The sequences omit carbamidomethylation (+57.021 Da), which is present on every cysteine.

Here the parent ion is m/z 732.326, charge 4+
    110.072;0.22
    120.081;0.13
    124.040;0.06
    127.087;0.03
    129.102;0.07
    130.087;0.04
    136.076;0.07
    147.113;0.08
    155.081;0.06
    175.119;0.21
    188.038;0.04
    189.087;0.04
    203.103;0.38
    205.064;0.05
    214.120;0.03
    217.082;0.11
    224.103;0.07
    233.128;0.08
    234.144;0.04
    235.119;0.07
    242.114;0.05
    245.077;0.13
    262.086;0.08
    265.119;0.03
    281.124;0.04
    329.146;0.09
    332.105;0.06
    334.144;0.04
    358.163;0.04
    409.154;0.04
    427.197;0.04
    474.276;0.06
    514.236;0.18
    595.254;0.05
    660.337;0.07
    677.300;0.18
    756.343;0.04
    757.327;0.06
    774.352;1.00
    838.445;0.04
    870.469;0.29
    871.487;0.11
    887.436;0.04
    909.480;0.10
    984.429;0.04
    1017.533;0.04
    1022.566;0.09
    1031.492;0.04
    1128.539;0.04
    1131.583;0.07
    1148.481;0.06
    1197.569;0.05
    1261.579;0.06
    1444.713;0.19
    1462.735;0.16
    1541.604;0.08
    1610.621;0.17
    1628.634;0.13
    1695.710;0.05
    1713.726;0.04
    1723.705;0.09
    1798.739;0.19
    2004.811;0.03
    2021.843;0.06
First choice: DELSFHW[Dioxidation]GGDHNNSLGPGSLPYSHDR, probability 35%
Precursor neutral mass: 2925.275 Da
Peak labels: 110.072 -> imm H, 120.081 -> imm F, 127.087 -> int(GP-28), 136.076 -> imm Y, 155.081 -> int(GP), 175.119 -> y1, 217.082 -> a2, 224.103 -> int(PGS-18), 242.114 -> int(PGS), 245.077 -> b2, 358.163 -> b3, 514.236 -> y4, 677.300 -> y5, 756.343 -> y6-18, 757.327 -> y6-17, 774.352 -> y6, 887.436 -> y7, 1031.492 -> y9, 1128.539 -> y10, 1541.604 -> b13, 1610.621 -> b14-18, 1628.634 -> b14, 1723.705 -> b15-18, 1798.739 -> b16, 2021.843 -> b19-18

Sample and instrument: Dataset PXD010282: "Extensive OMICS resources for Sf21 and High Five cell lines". Species listed for the study: Spodoptera frugiperda and Trichoplusia ni. Conditions of this sample: strain: Sf21; material: cells; extract: tryptic peptides, high pH reversed-phase prefractionated; method: MaxQuant Andromeda peak list, HCD FTMS. The digest was prepared with trypsin. Multiply charged fragments may be listed at their singly charged m/z, since the data were charge-deconvoluted.